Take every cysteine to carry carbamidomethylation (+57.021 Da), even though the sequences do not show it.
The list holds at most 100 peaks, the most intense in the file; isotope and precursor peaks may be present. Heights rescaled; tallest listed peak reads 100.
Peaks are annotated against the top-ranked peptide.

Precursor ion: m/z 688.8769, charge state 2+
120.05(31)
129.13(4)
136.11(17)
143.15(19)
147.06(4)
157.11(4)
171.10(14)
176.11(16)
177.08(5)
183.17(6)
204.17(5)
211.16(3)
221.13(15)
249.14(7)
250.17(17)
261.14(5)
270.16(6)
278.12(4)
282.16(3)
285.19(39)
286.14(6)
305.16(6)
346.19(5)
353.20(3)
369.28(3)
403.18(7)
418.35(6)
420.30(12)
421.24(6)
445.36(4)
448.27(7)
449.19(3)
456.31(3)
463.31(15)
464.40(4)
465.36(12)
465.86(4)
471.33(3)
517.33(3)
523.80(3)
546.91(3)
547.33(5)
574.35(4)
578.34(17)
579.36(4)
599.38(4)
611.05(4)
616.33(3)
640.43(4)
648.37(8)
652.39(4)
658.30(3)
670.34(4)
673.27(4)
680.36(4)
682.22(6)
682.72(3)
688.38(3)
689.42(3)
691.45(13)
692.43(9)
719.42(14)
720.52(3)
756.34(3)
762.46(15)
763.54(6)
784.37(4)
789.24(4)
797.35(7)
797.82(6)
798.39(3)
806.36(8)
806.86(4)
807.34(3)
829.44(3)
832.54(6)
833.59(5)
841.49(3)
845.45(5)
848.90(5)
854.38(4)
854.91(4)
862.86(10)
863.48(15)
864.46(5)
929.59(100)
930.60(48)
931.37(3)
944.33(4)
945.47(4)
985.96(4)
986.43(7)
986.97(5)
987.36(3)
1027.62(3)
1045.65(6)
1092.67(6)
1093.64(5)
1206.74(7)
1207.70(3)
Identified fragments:
147.06,y1 +K
418.35,y4 +SAL
547.33,y5 +E
648.37,y6 +T
719.42,y7 +A
832.54,y8 +I
929.59,y9 +P
465.36,y9^2
1092.67,y10 +Y
1206.74,y11 +N
171.10,b2 +GI
285.19,b3 +N
448.27,b4 +Y
658.30,b6 +PI
129.13,y1-H2O
640.43,b6-H2O
143.15,a2
420.30,a4
517.33,a5
136.11,imm. Y
720.52,y7+i
930.60,y9+i
1093.64,y10+i
1207.70,y11+i
Proposed sequence: GINYPIATESALK
Conf.: 99%
PTMs: none
Molecular formula: C62H101N15O20
Calculated monoisotopic mass: 1375.7347 Da
Backbone bonds with an ion: 9 of 12
Species: Nitrosopumilus maritimus
Stretches of unproven order: G1-I2, S10-L12

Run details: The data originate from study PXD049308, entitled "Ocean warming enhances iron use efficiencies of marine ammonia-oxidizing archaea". Sample from Nitrosopumilus maritimus SCM1. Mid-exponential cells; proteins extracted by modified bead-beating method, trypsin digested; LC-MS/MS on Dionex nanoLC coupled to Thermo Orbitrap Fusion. Sample conditions: strain: SCM1; material: whole cells; medium: trace metal clean medium with 1 mM ammonia. Proteolysis was carried out with trypsin. The instrument was Orbitrap Fusion. Low-resolution MS/MS; allow 0.5 m/z on fragment masses.